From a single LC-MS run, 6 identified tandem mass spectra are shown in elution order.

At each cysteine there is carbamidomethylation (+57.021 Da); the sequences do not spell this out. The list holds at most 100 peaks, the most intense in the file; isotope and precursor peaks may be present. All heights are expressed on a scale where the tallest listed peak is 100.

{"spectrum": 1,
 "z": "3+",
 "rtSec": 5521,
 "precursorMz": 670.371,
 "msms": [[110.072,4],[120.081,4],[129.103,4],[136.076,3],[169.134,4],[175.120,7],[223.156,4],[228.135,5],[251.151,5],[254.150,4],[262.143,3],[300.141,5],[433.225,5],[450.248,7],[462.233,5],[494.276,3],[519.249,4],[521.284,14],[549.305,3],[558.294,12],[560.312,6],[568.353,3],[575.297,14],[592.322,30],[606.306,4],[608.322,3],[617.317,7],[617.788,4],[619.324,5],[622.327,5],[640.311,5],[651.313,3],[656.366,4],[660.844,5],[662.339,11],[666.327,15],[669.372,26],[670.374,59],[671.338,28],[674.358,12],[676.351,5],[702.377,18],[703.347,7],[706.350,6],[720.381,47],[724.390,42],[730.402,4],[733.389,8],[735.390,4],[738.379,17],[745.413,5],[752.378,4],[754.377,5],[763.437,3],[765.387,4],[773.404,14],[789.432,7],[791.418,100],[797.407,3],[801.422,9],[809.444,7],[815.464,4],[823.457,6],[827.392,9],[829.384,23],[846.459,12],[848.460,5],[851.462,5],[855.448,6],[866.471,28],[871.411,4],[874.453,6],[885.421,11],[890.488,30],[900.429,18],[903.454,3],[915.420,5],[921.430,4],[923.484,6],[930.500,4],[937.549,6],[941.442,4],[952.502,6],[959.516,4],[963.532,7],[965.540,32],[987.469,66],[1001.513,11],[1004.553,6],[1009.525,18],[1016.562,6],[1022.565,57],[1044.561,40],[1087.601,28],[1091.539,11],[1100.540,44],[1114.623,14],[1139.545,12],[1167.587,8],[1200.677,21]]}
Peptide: KLHETSLGVGPVAQAAFQR
Reliability: very strong
Formula: C89H145N27O26; Calculated monoisotopic mass: 2008.0854 Da; From protein: PCI domain-containing protein (BN1205_040520, B6KP08); Protein's organism: Toxoplasma gondii; Measured neutral mass: 2008.091 Da; Order not shown by the fragments: K1-G8, F17-Q18
Assignments: y(7) 791.418, precursor(3+) 670.374, b(10) 1022.565, y(6) 720.381, y(10) 1044.561, b(9) 965.540, y(8) 890.488, y(5) 592.322, b(8) 866.471, b(12)-H2O 1200.677, y(4) 521.284, y(5)-NH3 575.297, y(3) 450.248, y(1) 175.120, y(6)-NH3 703.347, b(11)(2+) 560.312, a(9) 937.549, b(10)-H2O 1004.553, internal LH 251.151, b(8)-H2O 848.460, y(3)-NH3 433.225, internal LH-CO 223.156, immonium F 120.081, internal VGP 254.150, immonium H 110.072, y(9)(2+) 494.276
Another precursor seems to contribute: GLGTGTLYIAESR (2+), giving b(3) 228.135, y(4) 462.233, y(6) 738.379, y(7) 851.462

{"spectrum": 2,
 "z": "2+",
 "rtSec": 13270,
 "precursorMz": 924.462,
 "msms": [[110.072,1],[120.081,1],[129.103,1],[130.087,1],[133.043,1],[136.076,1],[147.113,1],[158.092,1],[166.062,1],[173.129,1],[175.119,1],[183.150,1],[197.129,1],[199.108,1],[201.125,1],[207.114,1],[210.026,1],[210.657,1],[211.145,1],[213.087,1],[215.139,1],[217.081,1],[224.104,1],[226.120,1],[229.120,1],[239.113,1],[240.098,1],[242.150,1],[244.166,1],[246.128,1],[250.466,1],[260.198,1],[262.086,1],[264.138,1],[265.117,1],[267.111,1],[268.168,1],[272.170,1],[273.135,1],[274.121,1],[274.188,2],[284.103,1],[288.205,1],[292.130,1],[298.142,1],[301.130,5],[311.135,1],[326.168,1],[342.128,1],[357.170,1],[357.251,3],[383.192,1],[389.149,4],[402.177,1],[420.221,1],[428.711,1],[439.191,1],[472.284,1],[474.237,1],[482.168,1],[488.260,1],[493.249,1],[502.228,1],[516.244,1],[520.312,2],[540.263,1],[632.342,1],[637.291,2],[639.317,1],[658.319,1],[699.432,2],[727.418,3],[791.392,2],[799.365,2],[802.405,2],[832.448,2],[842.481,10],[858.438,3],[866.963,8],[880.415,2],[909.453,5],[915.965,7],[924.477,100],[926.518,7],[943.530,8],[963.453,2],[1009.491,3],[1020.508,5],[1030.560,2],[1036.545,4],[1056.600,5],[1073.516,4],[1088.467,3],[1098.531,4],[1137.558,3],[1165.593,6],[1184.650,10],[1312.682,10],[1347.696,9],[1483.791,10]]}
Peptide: YHTDFYM[Oxidation]LLQYPLK
Reliability: strong
Formula: C89H126N18O23S; Calculated monoisotopic mass: 1846.8964 Da; From protein: aspartate--tRNA ligase (BN1205_046930, V4ZGI5); Protein's organism: Toxoplasma gondii; Measured neutral mass: 1846.909 Da; Order not shown by the fragments: Y1-H2, D4-F5, Y6-Q10
Assignments: y(12)-CH4SO 1483.791, y(9) 1184.650, b(2) 301.130, y(3) 357.251, y(4) 520.312, immonium Y 136.076, immonium F 120.081, y(1)-H2O 129.103, immonium H 110.072, a(2) 273.135, y(1) 147.113, b(3) 402.177, y(2) 260.198, y(1)-NH3 130.087

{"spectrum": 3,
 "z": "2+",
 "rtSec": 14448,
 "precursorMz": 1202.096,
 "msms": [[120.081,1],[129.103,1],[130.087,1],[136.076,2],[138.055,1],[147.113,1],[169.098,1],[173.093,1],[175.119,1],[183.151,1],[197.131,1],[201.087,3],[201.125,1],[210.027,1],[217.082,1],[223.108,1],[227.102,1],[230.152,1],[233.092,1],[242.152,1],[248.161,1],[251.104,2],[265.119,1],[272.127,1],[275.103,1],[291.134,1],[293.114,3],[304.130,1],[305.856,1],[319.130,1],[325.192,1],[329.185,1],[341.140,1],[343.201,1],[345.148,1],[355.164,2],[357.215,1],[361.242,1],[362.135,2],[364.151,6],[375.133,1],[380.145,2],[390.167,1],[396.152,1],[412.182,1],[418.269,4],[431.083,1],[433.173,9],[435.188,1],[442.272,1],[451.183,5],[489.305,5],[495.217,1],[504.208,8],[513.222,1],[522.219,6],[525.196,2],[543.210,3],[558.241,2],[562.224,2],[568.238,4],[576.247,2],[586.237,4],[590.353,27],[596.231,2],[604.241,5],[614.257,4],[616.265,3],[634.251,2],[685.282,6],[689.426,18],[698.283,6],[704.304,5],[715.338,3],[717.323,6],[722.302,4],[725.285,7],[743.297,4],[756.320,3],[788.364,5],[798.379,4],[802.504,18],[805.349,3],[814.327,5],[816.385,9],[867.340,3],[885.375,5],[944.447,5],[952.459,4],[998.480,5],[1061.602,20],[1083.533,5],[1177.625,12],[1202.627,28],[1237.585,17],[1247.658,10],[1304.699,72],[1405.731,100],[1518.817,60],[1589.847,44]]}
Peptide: AEYSYEAALTGADCVIVTAGLTK
Reliability: very strong
Formula: C105H167N25O37S; Calculated monoisotopic mass: 2402.1675 Da; From protein: L-lactate dehydrogenase (BN1205_023290, A0A0F7UY31); Protein's organism: Toxoplasma gondii; Measured neutral mass: 2402.177 Da; Order not shown by the fragments: A1-E2, A12-D13, C14-V15
Assignments: y(14) 1405.731, y(13) 1304.699, y(15) 1518.817, y(16) 1589.847, y(6) 590.353, y(10) 1061.602, y(8) 802.504, y(7) 689.426, y(12) 1247.658, b(4)-H2O 433.173, b(6)-H2O 725.285, b(3) 364.151, y(5) 489.305, b(4) 451.183, b(7) 814.327, b(8) 885.375, b(6) 743.297, y(4) 418.269, b(5) 614.257, b(8)-H2O 867.340, internal EYSY 543.210, b(2) 201.087, internal EY 293.114, immonium Y 136.076, b(5)-H2O 596.231, internal YS 251.104, internal EYS 380.145, internal EYS-H2O 362.135, internal DCV 375.133, y(2) 248.161, internal EAA 272.127, internal YS-CO 223.108, y(3) 361.242, internal YEAA 435.188, internal AALT 357.215, internal VTAG 329.185, a(2) 173.093, y(1)-H2O 129.103, internal EY-CO 265.119, internal YS-H2O 233.092, internal AGL 242.152, internal EY-H2O 275.103, internal VT 201.125, y(1) 147.113, y(1)-NH3 130.087, y(2)-H2O 230.152

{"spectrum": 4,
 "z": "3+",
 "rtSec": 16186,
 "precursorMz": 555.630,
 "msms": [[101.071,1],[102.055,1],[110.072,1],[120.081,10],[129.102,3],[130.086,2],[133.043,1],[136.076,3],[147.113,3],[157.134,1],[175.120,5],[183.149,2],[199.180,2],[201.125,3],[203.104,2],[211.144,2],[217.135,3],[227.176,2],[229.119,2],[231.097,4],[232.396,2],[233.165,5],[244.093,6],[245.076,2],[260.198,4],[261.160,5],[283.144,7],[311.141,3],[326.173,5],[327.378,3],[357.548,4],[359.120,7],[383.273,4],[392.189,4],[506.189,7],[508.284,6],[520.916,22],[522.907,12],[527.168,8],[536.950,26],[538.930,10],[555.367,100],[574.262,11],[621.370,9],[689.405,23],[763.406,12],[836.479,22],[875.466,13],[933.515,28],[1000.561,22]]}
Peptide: LFNEDIPFGLCVLK
Reliability: strong
Formula: C78H121N17O21S; Calculated monoisotopic mass: 1663.8644 Da; From protein: NAD/NADP octopine/nopaline dehydrogenase, alpha-helical domain-containing protein (BN1205_083830, V4ZJ48); Protein's organism: Toxoplasma gondii; Measured neutral mass: 1663.868 Da; Order not shown by the fragments: L1-F2, N3-I6, G9-V12
Assignments: y(8) 933.515, y(6) 689.405, y(7) 836.479, immonium F 120.081, internal NED 359.120, internal FNED 506.189, a(2) 233.165, internal DIP 326.173, b(2) 261.160, y(2) 260.198, y(1)-H2O 129.102, y(1) 147.113, y(1)-NH3 130.086, immonium C(cam) 133.043, immonium E 102.055

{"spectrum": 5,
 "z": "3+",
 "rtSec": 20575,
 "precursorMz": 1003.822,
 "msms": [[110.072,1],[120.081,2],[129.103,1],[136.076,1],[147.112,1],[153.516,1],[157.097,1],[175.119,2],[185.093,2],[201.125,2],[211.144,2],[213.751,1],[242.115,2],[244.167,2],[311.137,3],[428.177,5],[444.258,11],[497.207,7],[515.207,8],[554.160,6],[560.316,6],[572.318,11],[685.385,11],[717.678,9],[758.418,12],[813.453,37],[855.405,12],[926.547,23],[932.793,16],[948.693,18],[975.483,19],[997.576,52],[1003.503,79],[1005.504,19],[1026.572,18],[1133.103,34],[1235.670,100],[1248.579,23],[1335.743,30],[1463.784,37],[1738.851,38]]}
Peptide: SPGSADACAAASCLVQEVTHAIQLGAPTAR
Reliability: strong
Formula: C124H205N39O44S2; Calculated monoisotopic mass: 3008.4444 Da; Measured neutral mass: 3008.444 Da; Order not shown by the fragments: S1-P2, S4-D6, A7-Q16, E17-V18, T19-H20, Q23-L24, G25-A26, P27-A29
Assignments: y(12) 1235.670, y(10) 997.576, y(8) 813.453, y(14) 1463.784, y(9) 926.547, y(6) 572.318, y(4) 444.258, b(6) 515.207, b(6)-H2O 497.207, internal PGSAD 428.177, b(4)-H2O 311.137, y(1) 175.119, b(3) 242.115, b(2) 185.093, internal VT 201.125, a(2) 157.097, immonium H 110.072

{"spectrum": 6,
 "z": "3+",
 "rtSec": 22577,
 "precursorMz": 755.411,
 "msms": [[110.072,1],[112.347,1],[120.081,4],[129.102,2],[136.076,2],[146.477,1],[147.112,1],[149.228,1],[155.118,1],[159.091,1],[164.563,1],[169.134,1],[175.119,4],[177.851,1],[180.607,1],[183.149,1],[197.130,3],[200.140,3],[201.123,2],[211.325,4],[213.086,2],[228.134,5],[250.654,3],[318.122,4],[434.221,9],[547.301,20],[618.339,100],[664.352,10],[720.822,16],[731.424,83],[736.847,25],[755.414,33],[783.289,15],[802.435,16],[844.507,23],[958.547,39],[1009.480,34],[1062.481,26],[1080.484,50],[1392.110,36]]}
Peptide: EGDEGTGHLLALLNLIALVCR
Reliability: strong
Formula: C98H166N28O31S; Calculated monoisotopic mass: 2263.1995 Da; Measured neutral mass: 2263.211 Da; Order not shown by the fragments: E1-H8, L9-L13, V19-C20
Assignments: y(5) 618.339, y(6) 731.424, y(8) 958.547, b(11)-H2O 1062.481, y(7) 844.507, y(4) 547.301, b(8) 783.289, y(3) 434.221, internal LN 228.134, y(2)-NH3 318.122, y(1) 175.119, internal LN-CO 200.140, immonium H 110.072

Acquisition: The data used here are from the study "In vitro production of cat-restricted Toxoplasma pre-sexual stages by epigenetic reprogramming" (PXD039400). Species in the dataset: Homo sapiens and Toxoplasma gondii RH. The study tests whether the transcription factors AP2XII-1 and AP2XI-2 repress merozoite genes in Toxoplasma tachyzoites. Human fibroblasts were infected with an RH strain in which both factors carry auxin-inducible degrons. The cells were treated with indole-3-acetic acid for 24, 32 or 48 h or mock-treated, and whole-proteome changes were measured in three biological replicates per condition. The sample: strain: RH AP2XII-1 mAID / AP2XI-2 mAID; material: infected human foreskin fibroblast cells; genotype: AP2XII-1 and AP2XI-2 conditional double knockdown (auxin-inducible degron); treatment: indole-3-acetic acid (AP2 depletion); time: 48 h; medium: DMEM with 10% fetal bovine serum. The proteins had been digested by trypsin. Run on Q Exactive HF.